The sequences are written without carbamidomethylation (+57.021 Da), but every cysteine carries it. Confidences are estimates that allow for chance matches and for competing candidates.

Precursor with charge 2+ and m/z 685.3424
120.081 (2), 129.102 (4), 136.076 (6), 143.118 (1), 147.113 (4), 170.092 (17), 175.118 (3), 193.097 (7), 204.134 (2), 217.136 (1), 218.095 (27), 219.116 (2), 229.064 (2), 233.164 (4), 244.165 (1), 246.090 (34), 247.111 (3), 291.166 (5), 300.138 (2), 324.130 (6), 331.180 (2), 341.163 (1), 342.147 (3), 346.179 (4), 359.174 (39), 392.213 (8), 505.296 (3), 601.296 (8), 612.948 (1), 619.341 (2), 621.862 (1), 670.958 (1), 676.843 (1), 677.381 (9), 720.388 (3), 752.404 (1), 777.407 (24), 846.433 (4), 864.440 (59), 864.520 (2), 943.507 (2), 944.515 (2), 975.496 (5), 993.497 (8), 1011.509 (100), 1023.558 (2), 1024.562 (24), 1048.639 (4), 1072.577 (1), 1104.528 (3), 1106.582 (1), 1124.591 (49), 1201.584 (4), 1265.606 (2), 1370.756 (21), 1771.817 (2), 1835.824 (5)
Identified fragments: F immonium 120.081; y1-H2O 129.102; y1 147.113; y2 204.134; a2 218.095; b2-NH3 229.064; b2 246.090; y3 291.166; a3 331.180; b3-H2O 341.163; b3-NH3 342.147; b3 359.174; y4 392.213; y5 505.296; y6 619.341; y7 720.388; y8 777.407; y9-H2O 846.433; y9 864.440; y10-H2O 993.497; y10 1011.509; y11-H2O 1106.582; y11 1124.591
Possible peptides:
  NMLFSGTNITSGK | very high
Share of listed intensity explained: 71%; Backbone bonds with an ion: 11 of 12; From protein: Sarcoplasmic/endoplasmic reticulum calcium ATPase 3 (ATP2A3, Q93084); Protein positions: 206-218; Order not fixed by the main ion series: N1-M2

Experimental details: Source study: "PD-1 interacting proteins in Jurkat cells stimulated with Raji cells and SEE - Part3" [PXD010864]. The sample derives from Homo sapiens. Conditions of this sample: strain: Jurkat T cells with Raji B cells; material: cell lysate; extract: Strep-Tactin affinity purification of PD-1 complexes. The digesting enzyme was trypsin. Measured on Orbitrap Fusion Lumos. The software merged each recognised isotope cluster into one peak at charge 1.